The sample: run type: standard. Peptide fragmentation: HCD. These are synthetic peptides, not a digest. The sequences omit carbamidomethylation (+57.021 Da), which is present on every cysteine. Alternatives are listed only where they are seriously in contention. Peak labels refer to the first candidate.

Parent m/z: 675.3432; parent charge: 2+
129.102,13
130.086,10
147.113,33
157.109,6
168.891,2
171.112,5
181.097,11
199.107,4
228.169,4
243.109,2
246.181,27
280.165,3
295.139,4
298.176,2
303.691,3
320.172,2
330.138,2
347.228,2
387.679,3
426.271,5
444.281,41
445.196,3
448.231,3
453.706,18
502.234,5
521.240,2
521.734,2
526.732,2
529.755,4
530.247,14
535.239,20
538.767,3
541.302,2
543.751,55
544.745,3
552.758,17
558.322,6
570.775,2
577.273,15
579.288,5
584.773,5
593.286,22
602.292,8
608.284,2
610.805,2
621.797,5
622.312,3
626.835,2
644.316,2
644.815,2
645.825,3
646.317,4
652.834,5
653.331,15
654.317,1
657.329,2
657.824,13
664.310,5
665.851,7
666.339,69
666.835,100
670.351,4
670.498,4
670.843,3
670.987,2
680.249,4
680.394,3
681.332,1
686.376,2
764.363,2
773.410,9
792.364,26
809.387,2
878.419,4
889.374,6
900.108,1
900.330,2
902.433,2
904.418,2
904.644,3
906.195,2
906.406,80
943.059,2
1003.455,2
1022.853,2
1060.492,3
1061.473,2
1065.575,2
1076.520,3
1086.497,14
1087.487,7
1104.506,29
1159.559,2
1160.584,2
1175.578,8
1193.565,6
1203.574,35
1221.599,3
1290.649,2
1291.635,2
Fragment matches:
147.11: y1 +K
246.18: y2 +V
347.23: y3 +T
444.28: y4 +P
558.32: y5 +N
686.38: y6 +Q
773.41: y7 +S
320.17: b2 +RY
448.23: b4 +GA
577.27: b5 +E
664.31: b6 +S
792.36: b7 +Q
906.41: b8 +N
453.71: b8²⁺
1003.46: b9 +P
502.23: b9²⁺
1104.51: b10 +T
552.76: b10²⁺
1203.57: b11 +V
602.29: b11²⁺
129.10: y1-H2O
130.09: y1-NH3
228.17: y2-H2O
426.27: y4-H2O
541.30: y5-NH3
1175.58: y11-H2O
387.68: b7-H2O²⁺
889.37: b8-NH3
445.20: b8-NH3²⁺
1086.50: b10-H2O
1087.49: b10-NH3
543.75: b10-H2O²⁺
593.29: b11-H2O²⁺
764.36: a7
666.34: p-H2O²⁺
666.84: p-NH3²⁺
171.11: int(PT-CO)
181.10: int(PT-H2O)
199.11: int(PT)
243.11: int(QN)
280.17: int(PTV-H2O)
298.18: int(PTV)
330.14: int(SQN)
What it could be:
- RYGAESQNPTVK	very strong, 99%
Modified residues: none
Formula: C57H92N18O20
Theoretical neutral mass: 1348.6735 Da
Mass error: -1.2 ppm
Intensity explained: 77%